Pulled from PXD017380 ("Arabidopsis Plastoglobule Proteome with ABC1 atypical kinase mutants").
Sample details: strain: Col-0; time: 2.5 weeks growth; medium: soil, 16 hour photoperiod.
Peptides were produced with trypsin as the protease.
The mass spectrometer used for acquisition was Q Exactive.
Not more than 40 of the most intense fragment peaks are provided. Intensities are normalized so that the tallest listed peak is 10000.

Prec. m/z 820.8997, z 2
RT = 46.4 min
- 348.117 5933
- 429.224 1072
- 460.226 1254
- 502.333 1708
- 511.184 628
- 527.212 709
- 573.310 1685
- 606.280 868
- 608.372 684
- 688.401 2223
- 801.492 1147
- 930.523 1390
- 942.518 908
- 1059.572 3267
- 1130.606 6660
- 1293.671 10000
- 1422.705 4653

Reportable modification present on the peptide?
Yes. To be listed: oxidation on M1.

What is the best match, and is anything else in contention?
M[Oxidation]AEYAEELWELLK
How sure: very high

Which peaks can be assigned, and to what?
b3+ at 348.117 | y4+ at 502.333 | b4+ at 511.184 | y5+ at 688.401 | y6+ at 801.492 | y7+ at 930.523 | y8+ at 1059.572 | y9+ at 1130.606 | y10+ at 1293.671 | y11+ at 1422.705

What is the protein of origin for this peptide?
Ferredoxin--NADP reductase, leaf isozyme 1, chloroplastic (LFNR1, Q9FKW6), residues 297 to 309; number of other genes with the same peptide: 4.

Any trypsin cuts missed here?
Count: 0.

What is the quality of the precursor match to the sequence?
Against the calculated m/z of 820.8975, the error is +2.7 ppm.